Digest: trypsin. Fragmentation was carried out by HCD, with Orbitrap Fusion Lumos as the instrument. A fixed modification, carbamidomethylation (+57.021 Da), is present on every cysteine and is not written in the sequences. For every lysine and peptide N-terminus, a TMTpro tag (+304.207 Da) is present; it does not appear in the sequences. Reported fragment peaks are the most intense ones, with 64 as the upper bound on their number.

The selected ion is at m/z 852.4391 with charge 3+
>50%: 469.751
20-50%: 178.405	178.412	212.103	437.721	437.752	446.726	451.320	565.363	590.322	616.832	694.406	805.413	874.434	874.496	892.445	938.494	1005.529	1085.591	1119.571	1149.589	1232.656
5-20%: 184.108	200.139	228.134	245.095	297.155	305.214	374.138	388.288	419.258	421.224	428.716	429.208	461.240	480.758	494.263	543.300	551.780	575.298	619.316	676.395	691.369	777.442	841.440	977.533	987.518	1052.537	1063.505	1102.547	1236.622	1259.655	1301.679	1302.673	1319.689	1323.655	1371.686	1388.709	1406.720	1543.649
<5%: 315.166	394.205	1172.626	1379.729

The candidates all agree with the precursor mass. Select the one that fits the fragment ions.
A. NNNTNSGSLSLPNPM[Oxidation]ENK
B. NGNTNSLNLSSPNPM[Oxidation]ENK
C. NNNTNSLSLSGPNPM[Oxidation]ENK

The answer is B.

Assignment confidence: almost certain
Identified fragments:
- internal PN-CO, 184.108
- internal LN-CO, 200.139
- internal PN, 212.103
- internal LN, 228.134
- internal PM[Oxidation], 245.095
- internal NSL-H2O, 297.155
- whole tag, 305.214
- internal NSL, 315.166
- internal PM[Oxidation]E, 374.138
- b1, 419.258
- y4(2+), 421.224
- internal NSLN, 429.208
- y5-CH4SO(2+), 437.752
- y1, 451.320
- y5-NH3(2+), 461.240
- y5(2+), 469.751
- y7-CH4SO(2+), 543.300
- y2, 565.363
- y7(2+), 575.298
- b3, 590.322
- y3-H2O, 676.395
- b4, 691.369
- y3, 694.406
- y4-CH4SO, 777.442
- b5, 805.413
- y4, 841.440
- b6-H2O, 874.434
- y5-CH4SO, 874.496
- b6, 892.445
- y5, 938.494
- a7, 977.533
- b7-H2O, 987.518
- b7, 1005.529
- y6, 1052.537
- y7-CH4SO, 1085.591
- b8-NH3, 1102.547
- b8, 1119.571
- y7, 1149.589
- y8-CH4SO, 1172.626
- b9, 1232.656
- y8, 1236.622
- y9-CH4SO, 1259.655
- b10-H2O, 1301.679
- b10-NH3, 1302.673
- b10, 1319.689
- y9, 1323.655
- b11-H2O, 1388.709
- b11, 1406.720